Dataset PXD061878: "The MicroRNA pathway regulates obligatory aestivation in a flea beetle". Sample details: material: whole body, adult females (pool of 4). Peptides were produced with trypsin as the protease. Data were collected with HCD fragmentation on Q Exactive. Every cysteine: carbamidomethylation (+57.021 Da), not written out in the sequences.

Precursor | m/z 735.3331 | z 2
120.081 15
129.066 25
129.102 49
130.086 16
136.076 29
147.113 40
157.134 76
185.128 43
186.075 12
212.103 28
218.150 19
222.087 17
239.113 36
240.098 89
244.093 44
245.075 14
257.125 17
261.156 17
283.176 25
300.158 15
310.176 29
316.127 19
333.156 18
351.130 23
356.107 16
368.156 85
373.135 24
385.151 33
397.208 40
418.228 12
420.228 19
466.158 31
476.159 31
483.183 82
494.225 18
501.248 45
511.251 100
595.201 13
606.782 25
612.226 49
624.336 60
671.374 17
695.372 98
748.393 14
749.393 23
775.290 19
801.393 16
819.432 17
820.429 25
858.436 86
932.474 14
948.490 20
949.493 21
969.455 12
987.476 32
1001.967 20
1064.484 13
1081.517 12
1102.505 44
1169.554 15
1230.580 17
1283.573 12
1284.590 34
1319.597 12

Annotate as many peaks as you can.
147.113 = y1; 310.176 = y2; 397.208 = y3; 511.251 = y4; 624.336 = y5; 695.372 = y6; 858.436 = y7; 987.476 = y8; 1102.505 = y9; 240.098 = b2; 368.156 = b3; 483.183 = b4; 612.226 = b5; 775.290 = b6; 129.102 = y1-18; 130.086 = y1-17; 494.225 = y4-17; 606.782 = y10-18^2; 222.087 = b2-18; 351.130 = b3-17; 466.158 = b4-17; 595.201 = b5-17; 212.103 = a2; 157.134 = internal-AI-28; 185.128 = internal-AI; 244.093 = internal-QD; 245.075 = internal-DE; 257.125 = internal-QQ; 373.135 = internal-QDE; 136.076 = Imm-Y

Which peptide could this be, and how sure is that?
(pyro)-QQQDEYAINSYK
Certainty: 99%
Next best: none

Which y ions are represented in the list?
y1, y2, y3, y4, y5, y6, y7, y8 and y9.

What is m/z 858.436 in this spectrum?
m/z 858.436 is due to y7, that is, the last 7 residues (YAINSYK), charge 1+.